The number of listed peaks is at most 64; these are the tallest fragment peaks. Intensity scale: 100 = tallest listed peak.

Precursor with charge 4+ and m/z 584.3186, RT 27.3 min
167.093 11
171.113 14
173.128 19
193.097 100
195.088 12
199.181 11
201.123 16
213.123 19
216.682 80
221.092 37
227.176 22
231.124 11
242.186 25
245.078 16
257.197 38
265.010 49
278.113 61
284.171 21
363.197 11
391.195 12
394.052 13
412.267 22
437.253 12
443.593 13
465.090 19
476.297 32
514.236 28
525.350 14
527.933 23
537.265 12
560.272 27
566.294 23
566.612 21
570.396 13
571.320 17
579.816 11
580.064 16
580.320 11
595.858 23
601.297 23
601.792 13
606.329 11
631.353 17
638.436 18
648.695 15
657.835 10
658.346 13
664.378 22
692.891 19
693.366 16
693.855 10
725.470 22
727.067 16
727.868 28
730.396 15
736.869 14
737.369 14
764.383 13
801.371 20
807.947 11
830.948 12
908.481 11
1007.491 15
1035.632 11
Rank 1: GYGLKSASWGHGIASHSLIKKH [confident, 99%]
Monoisotopic mass: 2333.2393 Da; Mass error: +2.6 ppm; From protein: Uncharacterized protein (HERILL_LOCUS8358, A0A7R8URQ8); Position in protein: 592-613; Organism: Hermetia illucens; Order taken from the database: G1-Y2, A7-S8, A14-S15
Fragment assignments:
167.093 11 int GH-CO
171.113 14 int GL
173.128 19 int SL-CO
193.097 100 a(2)
195.088 12 int GH
199.181 11 int LI-CO
201.123 16 int SL
213.123 19 unknown
216.682 80 unknown
221.092 37 b(2)
227.176 22 int LI
231.124 11 unknown
242.186 25 int LK
245.078 16 unknown
257.197 38 int KK
265.010 49 unknown
278.113 61 b(3)
284.171 21 y(2)
363.197 11 unknown
391.195 12 b(4)
394.052 13 unknown
412.267 22 y(3)
437.253 12 unknown
443.593 13 unknown
465.090 19 unknown
476.297 32 unknown
514.236 28 unknown
525.350 14 y(4)
527.933 23 unknown
537.265 12 b(16)^3
560.272 27 unknown
566.294 23 unknown
566.612 21 unknown
570.396 13 unknown
571.320 17 unknown
579.816 11 precursor-H2O^4
580.064 16 precursor-NH3^4
580.320 11 precursor-NH3^4 isotope
595.858 23 y(11)^2
601.297 23 b(12)^2
601.792 13 unknown
606.329 11 b(6)
631.353 17 unknown
638.436 18 y(5)
648.695 15 y(18)^3
657.835 10 b(13)^2
658.346 13 unknown
664.378 22 y(12)^2
692.891 19 y(13)^2
693.366 16 unknown
693.855 10 unknown
725.470 22 y(6)
727.067 16 b(21)^3
727.868 28 b(15)-H2O^2
730.396 15 unknown
736.869 14 b(15)^2
737.369 14 b(15)^2 isotope
764.383 13 b(8)
801.371 20 unknown
807.947 11 unknown
830.948 12 unknown
908.481 11 y(17)^2
1007.491 15 b(10)
1035.632 11 unknown

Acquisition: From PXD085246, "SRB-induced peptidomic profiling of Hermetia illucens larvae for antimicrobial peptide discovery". In terms of species, the sample is from Hermetia illucens. Sample details: material: whole larvae; time: fifth-instar larvae, 24 h after challenge; treatment: untreated control; extract: 8 M urea lysate, ultrafiltration filtrate (peptides). Measurement was carried out with no protease digestion. Instrument: Q Exactive HF-X; fragmentation: HCD.